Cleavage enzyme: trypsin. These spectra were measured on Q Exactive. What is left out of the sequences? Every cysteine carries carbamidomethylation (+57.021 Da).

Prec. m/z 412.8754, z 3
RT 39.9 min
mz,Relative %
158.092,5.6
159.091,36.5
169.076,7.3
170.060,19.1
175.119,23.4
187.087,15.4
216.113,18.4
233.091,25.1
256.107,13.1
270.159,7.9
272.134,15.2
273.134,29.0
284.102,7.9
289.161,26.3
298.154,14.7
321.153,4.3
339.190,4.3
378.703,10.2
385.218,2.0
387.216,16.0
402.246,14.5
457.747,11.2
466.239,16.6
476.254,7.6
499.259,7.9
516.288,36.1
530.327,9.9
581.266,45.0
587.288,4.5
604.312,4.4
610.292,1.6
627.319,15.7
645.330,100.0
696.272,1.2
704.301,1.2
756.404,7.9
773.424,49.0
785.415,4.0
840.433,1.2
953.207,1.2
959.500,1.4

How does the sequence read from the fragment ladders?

The precursor m/z of 412.8754 at charge 3+ translates to a neutral mass of 1235.604 Da.

y ions: C-terminus first, starting mass water plus a proton (19.018):
y1 175.119: +156.101 = R
y2 289.161: +114.042 = N
y3 402.246: +113.085 = L/I
y4 516.288: +114.042 = N
y5 645.330: +129.042 = E
y6 773.424: +128.094 = K
y7 959.500: +186.076 = W
Last y -> MH+ (whole peptide): 277.11 = perhaps N + Y (order unknown)

Together the steps give <gap 277.11>WKENLNR, with each open stretch written as its mass. L = Leu or Ile.

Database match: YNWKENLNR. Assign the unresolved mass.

Gap 277.11 -> YN (277.106)
Calculated mass 1235.605 Da; observed 1235.604 Da.

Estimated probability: 0.99
Marked peaks:
158.09,y1-NH3
159.09,imm(W)
175.12,y1
272.13,y2-NH3
289.16,y2
378.70,y6-NH3²⁺
385.22,y3-NH3
387.22,y6²⁺
402.25,y3
499.26,y4-NH3
516.29,y4
627.32,y5-H2O
645.33,y5
704.30,b5-NH3
756.40,y6-NH3
773.42,y6
959.50,y7